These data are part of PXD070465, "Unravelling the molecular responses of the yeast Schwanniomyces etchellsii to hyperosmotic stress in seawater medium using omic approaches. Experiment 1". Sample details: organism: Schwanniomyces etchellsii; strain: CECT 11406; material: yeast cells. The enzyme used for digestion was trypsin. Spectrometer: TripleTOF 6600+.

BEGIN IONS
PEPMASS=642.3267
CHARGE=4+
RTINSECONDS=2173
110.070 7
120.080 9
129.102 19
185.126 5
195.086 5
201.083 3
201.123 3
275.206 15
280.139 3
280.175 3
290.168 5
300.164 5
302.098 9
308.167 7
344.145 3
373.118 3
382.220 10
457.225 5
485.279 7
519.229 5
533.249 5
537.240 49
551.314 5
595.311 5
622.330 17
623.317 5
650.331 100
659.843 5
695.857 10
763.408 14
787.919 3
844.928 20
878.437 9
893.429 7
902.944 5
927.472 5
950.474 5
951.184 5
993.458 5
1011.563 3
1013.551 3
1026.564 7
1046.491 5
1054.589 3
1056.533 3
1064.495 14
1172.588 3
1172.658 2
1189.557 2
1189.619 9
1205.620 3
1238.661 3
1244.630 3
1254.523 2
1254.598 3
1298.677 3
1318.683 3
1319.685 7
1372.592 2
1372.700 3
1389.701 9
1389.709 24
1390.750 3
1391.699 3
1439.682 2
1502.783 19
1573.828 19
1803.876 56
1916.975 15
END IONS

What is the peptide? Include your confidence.
HGLGGDLLDDALAEYFAKEFEKK
Est. probability: 0.99

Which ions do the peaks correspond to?
mz,ion
110.070,immonium H
120.080,immonium F
129.102,y1-H2O
185.126,int AL
195.086,b2
275.206,y2
280.175,a3
302.098,int DDA
308.167,b3
344.145,int LDD
457.225,int DLLD
519.229,b6-H2O
537.240,b6
551.314,y4
595.311,y9(2+)
622.330,a7
650.331,b7
659.843,y10(2+)
763.408,b8
844.928,y14(2+)
878.437,b9
893.429,y15-H2O(2+)
950.474,y16-NH3(2+)
993.458,b10
1026.564,y8
1046.491,b11-H2O
1064.495,b11
1172.588,y9-NH3
1189.619,y9
1318.683,y10
1372.700,y11-NH3
1389.701,y11
1502.783,y12
1573.828,y13
1803.876,y15
1916.975,y16

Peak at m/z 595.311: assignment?
Peak at m/z 595.311, assigned y9(2+): the last 9 residues (YFAKEFEKK), charge 2+.

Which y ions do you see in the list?
y2, y4, y8, y9, y10, y11, y12, y13, y14, y15 and y16.

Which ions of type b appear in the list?
b2, b3, b6, b7, b8, b9, b10 and b11.